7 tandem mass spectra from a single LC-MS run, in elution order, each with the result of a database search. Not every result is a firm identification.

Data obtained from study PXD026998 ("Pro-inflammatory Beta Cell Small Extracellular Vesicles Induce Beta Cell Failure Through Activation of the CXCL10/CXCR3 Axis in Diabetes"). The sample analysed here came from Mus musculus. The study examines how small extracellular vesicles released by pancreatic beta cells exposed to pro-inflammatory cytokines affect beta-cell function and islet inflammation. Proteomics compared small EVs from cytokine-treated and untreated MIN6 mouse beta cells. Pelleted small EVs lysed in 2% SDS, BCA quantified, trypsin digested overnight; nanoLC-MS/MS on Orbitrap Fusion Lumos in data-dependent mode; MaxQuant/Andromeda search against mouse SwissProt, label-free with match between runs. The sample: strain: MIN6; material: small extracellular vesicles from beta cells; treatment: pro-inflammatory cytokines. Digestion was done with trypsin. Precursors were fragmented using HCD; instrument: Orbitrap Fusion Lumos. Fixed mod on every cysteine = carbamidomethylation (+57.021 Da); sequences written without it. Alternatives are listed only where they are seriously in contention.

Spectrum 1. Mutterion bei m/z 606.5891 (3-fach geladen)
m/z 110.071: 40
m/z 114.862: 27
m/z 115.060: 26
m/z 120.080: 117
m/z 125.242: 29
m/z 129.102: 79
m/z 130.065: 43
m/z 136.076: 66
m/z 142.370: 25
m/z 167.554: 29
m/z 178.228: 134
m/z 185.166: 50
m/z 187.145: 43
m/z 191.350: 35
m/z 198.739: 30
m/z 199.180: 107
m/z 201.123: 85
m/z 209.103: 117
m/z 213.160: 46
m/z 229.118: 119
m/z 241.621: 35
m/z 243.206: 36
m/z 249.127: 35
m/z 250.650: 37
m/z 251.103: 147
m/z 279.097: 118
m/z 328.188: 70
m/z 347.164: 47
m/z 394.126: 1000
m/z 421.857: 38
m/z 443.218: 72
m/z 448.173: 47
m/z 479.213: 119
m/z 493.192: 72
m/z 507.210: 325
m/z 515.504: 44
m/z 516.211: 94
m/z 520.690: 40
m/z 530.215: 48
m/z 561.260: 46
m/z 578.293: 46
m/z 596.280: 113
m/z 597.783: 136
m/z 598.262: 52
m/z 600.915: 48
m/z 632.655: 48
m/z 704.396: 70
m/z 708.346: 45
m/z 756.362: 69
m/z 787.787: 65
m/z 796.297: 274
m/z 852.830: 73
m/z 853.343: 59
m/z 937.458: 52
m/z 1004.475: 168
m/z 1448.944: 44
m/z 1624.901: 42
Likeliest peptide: LISWYDNEYGYSNR with a calcium ion in place of two protons (+37.947 Da) (unlocalised) (low)
Identified fragments: 596.280: y5, 520.690: y8^2, 796.297: y12^2, 852.830: y13^2, 787.787: y12-17^2, 199.180: a2, 600.915: precursor-17^3, 136.076: immonium Y

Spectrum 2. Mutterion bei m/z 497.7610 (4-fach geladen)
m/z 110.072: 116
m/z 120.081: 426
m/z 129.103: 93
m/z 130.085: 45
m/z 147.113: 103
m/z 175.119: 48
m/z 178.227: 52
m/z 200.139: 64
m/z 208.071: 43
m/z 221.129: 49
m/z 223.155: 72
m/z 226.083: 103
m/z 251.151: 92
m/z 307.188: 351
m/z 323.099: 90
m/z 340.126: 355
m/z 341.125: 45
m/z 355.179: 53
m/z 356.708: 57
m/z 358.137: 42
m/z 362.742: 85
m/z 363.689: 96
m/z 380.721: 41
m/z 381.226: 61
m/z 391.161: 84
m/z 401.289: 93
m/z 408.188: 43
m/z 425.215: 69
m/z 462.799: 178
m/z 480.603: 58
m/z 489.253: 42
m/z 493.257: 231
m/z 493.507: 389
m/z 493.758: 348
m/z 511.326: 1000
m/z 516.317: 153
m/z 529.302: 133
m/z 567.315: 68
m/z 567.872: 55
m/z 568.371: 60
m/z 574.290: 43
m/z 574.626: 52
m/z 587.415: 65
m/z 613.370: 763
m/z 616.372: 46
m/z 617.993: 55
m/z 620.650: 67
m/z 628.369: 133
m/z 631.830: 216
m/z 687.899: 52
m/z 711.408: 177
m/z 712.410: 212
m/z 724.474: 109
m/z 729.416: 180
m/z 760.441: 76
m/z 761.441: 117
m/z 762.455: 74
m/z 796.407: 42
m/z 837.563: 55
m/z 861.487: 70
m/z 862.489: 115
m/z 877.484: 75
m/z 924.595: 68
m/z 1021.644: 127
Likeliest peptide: unknown

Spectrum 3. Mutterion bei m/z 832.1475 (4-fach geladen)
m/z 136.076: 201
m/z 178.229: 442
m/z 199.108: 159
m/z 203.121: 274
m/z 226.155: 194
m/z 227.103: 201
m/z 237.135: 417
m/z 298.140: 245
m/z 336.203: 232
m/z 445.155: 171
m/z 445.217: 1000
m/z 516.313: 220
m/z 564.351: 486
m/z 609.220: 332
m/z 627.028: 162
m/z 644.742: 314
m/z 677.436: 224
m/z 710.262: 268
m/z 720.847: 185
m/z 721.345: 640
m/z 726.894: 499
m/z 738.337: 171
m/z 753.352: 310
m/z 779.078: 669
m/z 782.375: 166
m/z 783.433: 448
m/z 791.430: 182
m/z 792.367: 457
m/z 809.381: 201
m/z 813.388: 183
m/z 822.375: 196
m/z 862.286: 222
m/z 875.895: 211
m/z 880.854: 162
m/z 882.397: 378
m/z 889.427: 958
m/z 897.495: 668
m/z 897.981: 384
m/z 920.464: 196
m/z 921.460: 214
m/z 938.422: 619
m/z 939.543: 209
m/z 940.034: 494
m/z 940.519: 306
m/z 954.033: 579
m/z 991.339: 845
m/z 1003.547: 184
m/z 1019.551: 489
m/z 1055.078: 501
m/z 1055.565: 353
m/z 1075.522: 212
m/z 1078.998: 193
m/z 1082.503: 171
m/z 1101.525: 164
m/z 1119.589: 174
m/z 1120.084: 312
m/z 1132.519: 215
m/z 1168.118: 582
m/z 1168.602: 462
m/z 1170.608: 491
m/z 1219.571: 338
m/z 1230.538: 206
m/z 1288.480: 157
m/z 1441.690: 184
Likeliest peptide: VHVSEEGAEPEAMLEVLGPKPALPAGTEDTAK and an iron(III) ion in place of three protons (+52.911 Da), position not fixed by the fragments (high)
Identified fragments: 721.345: y7, 792.367: y8, 889.427: y9, 445.217: y9^2, 1170.608: y12, 726.894: y15^2, 783.433: y16^2, 897.495: y18^2, 954.033: y19^2, 1019.551: y20^2, 1055.078: y21^2, 1119.589: y22^2, 1168.118: y23^2, 779.078: y23^3, 237.135: b2, 336.203: b3, 738.337: b7, 809.381: b8, 991.339: b9, 609.220: b11^2, 1288.480: b12, 644.742: b12^2, 710.262: b13^2, 880.854: b16^2, 199.108: int. PE-28, 226.155: int. PK, 227.103: int. PE, 298.140: int. PEA, 1120.084: y22^2+i

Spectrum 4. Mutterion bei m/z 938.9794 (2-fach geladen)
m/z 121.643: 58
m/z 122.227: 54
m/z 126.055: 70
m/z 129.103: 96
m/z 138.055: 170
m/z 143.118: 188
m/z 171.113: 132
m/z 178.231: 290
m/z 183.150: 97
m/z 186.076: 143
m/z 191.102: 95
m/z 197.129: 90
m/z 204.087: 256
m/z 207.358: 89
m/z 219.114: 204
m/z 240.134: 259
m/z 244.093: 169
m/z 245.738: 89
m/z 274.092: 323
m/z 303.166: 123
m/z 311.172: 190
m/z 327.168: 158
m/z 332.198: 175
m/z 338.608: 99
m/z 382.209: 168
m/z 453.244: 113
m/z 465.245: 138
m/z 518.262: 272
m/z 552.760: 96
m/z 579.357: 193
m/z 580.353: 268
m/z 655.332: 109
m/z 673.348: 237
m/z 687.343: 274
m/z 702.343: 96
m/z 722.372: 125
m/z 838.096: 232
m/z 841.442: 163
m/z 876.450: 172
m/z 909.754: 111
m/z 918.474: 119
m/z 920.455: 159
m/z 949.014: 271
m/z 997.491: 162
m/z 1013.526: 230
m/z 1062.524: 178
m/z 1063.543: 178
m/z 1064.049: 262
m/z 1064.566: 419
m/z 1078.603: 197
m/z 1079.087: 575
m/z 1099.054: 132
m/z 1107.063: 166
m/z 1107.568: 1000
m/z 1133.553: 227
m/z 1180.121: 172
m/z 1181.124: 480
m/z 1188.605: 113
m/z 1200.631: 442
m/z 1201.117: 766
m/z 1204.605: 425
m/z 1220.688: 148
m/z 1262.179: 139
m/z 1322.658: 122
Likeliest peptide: AFLADPSAFAAAAPAAAATTA (high)
Elemental formula: C85H129N21O27 | Intensity explained: 16%
Identified fragments: 191.102: y2, 673.348: y8, 219.114: b2, 332.198: b3, 518.262: b5, 702.343: b7, 920.455: b9, 1062.524: b11, 1133.553: b12, 1204.605: b13, 655.332: y8-18

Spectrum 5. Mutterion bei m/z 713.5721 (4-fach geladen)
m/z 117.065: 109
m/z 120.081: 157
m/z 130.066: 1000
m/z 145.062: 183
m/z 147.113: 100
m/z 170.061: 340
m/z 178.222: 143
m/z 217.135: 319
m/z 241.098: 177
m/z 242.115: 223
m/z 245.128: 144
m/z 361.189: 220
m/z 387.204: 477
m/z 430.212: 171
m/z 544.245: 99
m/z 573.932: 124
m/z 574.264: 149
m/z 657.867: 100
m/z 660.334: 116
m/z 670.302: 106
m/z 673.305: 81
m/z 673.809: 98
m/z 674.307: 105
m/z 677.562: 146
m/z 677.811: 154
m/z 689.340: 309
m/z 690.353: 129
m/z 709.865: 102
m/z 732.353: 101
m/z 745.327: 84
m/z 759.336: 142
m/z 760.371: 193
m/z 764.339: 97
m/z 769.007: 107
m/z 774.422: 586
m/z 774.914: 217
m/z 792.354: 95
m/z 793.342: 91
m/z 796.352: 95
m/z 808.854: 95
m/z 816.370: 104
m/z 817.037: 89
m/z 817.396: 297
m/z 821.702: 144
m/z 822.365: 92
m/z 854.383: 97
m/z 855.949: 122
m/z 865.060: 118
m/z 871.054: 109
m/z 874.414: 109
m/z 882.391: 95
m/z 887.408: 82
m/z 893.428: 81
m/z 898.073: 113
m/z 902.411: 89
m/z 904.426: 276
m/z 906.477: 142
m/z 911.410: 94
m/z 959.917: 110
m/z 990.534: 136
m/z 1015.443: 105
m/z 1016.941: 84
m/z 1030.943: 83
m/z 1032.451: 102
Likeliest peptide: SGPFGQIFRPDNFVFGQSGAGNNWAK and an iron(III) ion in place of three protons (+52.911 Da), position not fixed by the fragments (low)
Identified fragments: 147.113: y1, 689.340: y6, 760.371: y7, 817.396: y8, 904.426: y9, 821.702: y22^3, 677.562: y24^4, 145.062: b2, 242.115: b3, 574.264: b6, 990.534: b9, 387.204: y3-17, 887.408: y9-17, 1015.443: y10-17, 117.065: a2, 361.189: int. NFV, 430.212: int. PFGQ, 120.081: immonium F, 677.811: y24^4+i

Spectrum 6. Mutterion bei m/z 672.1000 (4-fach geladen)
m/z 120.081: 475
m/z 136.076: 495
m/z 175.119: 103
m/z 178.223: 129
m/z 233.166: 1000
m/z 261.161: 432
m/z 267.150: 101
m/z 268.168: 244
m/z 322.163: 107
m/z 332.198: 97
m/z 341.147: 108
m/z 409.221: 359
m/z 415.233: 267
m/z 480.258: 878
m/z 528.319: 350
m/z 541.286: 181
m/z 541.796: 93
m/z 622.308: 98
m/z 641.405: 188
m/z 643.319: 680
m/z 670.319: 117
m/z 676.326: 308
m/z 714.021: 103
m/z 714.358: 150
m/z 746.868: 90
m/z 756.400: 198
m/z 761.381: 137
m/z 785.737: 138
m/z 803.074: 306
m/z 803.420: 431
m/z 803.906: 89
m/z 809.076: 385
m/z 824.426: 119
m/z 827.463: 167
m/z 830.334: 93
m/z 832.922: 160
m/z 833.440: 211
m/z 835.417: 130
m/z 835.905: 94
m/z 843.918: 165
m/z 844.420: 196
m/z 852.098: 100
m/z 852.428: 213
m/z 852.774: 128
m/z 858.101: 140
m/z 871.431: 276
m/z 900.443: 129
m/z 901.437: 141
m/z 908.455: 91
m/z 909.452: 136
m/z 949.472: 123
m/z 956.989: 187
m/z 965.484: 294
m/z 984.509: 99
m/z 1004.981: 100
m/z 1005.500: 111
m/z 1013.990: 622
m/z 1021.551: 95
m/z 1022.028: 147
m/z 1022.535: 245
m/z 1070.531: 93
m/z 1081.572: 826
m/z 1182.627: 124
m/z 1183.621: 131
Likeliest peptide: LFATLLPQDPTFHTPLDLYAYAR and a sodium ion in place of a proton (+21.982 Da), position not fixed by the fragments (high)
Identified fragments: 175.119: y1, 409.221: y3, 480.258: y4, 643.319: y5, 322.163: y5^2, 756.400: y6, 871.431: y7, 984.509: y8, 1081.572: y9, 541.286: y9^2, 1182.627: y10, 832.922: y14^2, 901.437: y15^2, 1013.990: y17^2, 676.326: y17^3, 1070.531: y18^2, 714.021: y18^3, 809.076: y21^3, 858.101: y22^3, 261.161: b2, 332.198: b3, 1021.551: b9, 965.484: b17^2, 1022.028: b18^2, 824.426: y14-17^2, 1004.981: y17-18^2, 415.233: b4-18, 528.319: b5-18, 641.405: b6-18, 956.989: b17-17^2, 233.166: a2, 120.081: immonium F, 136.076: immonium Y, 714.358: y18^3+i, 1022.535: b18^2+i, 1183.621: y10+i

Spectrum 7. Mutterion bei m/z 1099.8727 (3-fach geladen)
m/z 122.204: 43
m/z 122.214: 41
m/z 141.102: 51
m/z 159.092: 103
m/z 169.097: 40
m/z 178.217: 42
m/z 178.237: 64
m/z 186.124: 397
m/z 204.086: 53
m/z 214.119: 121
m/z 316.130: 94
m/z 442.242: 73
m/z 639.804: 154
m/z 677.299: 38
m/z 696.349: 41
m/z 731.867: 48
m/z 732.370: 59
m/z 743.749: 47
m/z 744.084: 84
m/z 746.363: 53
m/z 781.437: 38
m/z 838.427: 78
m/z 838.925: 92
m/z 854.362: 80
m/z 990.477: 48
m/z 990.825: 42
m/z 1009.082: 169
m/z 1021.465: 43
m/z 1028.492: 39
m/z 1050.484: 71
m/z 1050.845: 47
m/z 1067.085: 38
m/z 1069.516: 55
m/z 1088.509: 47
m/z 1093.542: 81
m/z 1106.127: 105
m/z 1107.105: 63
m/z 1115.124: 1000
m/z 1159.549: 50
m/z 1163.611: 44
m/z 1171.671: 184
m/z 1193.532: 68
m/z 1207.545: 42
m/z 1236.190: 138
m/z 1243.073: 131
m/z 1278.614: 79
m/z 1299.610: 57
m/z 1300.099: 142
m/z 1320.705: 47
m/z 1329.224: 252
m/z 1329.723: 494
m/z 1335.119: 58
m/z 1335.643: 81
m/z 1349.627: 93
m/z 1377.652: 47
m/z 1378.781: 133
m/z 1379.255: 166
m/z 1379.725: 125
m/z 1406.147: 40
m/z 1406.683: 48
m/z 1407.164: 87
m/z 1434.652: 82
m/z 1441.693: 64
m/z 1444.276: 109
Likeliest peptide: VLDSFCEGLKQ(deam)LDDLKGAFASLSELHCDK isolated at M+1 (moderate)
Identified fragments: 1088.509: y9, 1159.549: y10, 1377.652: y12, 1434.652: y13, 838.427: y15^2, 1441.693: y25^2, 990.477: y26^3, 1021.465: b9, 1278.614: b11, 639.804: b11^2, 696.349: b12^2, 1069.516: b19^2, 1093.542: precursor-18^3, 838.925: y15^2+i